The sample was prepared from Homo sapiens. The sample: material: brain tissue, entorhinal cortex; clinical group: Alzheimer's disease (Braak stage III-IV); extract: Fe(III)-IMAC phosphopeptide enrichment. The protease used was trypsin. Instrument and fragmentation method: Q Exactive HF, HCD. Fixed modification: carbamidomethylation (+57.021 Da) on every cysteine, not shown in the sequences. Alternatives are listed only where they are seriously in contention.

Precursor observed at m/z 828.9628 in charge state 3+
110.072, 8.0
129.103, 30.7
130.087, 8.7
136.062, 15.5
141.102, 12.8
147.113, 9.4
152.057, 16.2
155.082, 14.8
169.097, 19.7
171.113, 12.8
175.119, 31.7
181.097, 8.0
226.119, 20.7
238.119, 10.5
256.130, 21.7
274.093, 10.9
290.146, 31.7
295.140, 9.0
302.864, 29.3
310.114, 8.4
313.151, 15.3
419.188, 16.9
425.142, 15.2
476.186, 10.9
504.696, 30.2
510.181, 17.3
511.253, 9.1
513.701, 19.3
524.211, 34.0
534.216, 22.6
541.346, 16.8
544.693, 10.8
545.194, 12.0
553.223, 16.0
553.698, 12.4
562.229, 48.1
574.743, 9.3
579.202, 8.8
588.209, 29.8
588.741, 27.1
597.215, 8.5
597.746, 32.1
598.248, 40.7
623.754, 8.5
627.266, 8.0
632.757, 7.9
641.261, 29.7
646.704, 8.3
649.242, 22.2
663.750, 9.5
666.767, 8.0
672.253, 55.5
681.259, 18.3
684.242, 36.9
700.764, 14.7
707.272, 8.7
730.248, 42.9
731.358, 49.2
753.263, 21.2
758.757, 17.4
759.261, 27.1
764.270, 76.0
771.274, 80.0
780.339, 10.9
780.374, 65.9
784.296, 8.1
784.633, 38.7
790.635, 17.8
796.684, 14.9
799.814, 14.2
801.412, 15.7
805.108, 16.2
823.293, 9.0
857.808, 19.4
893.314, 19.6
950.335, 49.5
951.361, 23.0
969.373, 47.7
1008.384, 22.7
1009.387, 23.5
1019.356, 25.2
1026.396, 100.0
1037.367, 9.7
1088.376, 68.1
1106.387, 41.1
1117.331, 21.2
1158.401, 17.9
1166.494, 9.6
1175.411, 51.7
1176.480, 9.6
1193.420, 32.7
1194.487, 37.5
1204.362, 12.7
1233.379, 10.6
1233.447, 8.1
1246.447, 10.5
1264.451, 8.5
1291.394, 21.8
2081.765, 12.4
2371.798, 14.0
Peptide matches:
* DGDHVCSPTGPASSS(+79.97)GEDDDEDR | 98%
Modified residues: phosphorylation on S15
Chemical formula: C91H138N29O49PS
Precursor error: +0.4 ppm
Intensity explained: 64%
Protein match: Phospholipase DDHD1 (DDHD1, Q8NEL9)
Neutral mass: 2483.867 Da
Order not fixed by the main ion series: D1-H4, P8-T9
Matched peaks: 110.07 is immonium H, 141.10 is int(PA-CO), 155.08 is int(GP), 169.10 is int(PA), 175.12 is y1, 226.12 is int(GPA), 238.12 is int(PTG-H2O), 256.13 is int(PTG), 290.15 is y2, 310.11 is int(GDH), 313.15 is int(GPAS), 419.19 is y3, 425.14 is b4, 476.19 is b9-H2O++, 504.70 is b10-H2O++, 510.18 is y9-H3PO4++, 511.25 is int(PTGPAS), 513.70 is b10++, 524.21 is b5, 534.22 is y4, 553.22 is b11-H2O++, 553.70 is y10-H3PO4++, 562.23 is b11++, 588.74 is b12-H2O++, 597.22 is y11-H3PO4++, 597.75 is b12++, 598.25 is b12++ 13C, 641.26 is b13++, 649.24 is y5, 681.26 is y13-H3PO4++, 684.24 is b6, 730.25 is y13++, 753.26 is b7-H2O, 758.76 is y14++, 759.26 is y14++ 13C, 764.27 is y6, 771.27 is b7, 823.29 is precursor-NH3+++, 857.81 is y16++, 893.31 is y7, 950.34 is y8, 951.36 is b9-H2O, 969.37 is b9, 1008.38 is b10-H2O, 1009.39 is b10-H2O 13C, 1019.36 is y9-H3PO4, 1026.40 is b10, 1106.39 is y10-H3PO4, 1117.33 is y9, 1166.49 is a12, 1176.48 is b12-H2O, 1193.42 is y11-H3PO4, 1194.49 is b12, 1204.36 is y10, 1264.45 is y12-H3PO4, 1291.39 is y11